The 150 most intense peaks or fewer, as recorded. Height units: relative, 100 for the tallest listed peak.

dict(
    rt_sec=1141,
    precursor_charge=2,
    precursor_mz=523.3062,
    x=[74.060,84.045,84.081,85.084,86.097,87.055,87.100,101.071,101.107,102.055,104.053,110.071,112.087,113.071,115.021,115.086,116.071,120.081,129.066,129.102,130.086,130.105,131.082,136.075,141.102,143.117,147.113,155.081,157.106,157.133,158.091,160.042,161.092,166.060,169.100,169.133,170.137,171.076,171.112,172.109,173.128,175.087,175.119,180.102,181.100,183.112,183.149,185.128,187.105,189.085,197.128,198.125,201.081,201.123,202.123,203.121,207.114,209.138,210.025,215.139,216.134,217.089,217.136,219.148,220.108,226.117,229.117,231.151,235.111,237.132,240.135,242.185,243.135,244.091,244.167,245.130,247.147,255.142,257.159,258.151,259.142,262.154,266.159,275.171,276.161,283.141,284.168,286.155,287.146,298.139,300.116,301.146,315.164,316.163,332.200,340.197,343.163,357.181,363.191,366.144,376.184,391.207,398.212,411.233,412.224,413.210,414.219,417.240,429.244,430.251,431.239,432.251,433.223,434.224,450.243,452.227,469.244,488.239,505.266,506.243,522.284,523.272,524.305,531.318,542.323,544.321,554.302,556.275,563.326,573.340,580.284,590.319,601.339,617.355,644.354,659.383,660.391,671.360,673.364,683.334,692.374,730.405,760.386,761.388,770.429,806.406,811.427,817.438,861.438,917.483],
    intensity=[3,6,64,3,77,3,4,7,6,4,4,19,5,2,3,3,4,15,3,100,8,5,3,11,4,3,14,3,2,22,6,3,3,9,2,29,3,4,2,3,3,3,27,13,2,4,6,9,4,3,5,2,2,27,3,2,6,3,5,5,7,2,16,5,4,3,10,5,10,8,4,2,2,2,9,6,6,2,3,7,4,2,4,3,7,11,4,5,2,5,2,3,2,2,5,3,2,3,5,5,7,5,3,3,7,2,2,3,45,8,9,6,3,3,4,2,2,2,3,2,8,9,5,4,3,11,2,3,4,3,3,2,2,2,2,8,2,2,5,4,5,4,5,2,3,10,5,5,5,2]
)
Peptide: KFVEIPGQK
Confidence in the match: almost certain
Modified residues: none
Precursor mass error: +1.0 ppm
Cleavages seen: 6 of 8
Residues whose order the peaks leave open: K1-F2, P6-G7
What each peak is: 129.102 y1-H2O, 86.097 immonium L/I, 84.081 immonium K-NH3, 429.244 y4, 120.081 immonium F, 147.113 y1, 283.141 PGQ internal, 130.086 y1-NH3, 430.251 y4 isotope, 101.071 immonium Q, 412.224 y4-NH3, 376.184 FVE internal, 101.107 a1, 84.045 immonium E-H2O, 130.105 y1-H2O isotope, 450.243 b8++, 87.100 immonium L/I isotope, 259.142 b2-NH3, 102.055 immonium E, 257.159 y2-H2O, 275.171 y2, 542.323 y5, 411.233 y4-H2O, 770.429 y7, 85.084 immonium K-NH3 isotope, 617.355 b5, 315.164 y3-NH3, 671.360 y6

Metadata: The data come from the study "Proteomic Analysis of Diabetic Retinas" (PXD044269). The sample originates from Mus musculus. The sample: strain: C57BL/6J; material: retina; extract: global proteome (no glycan enrichment). Proteolytic enzyme: trypsin. MS instrument: LTQ Orbitrap Velos | fragmentation: HCD.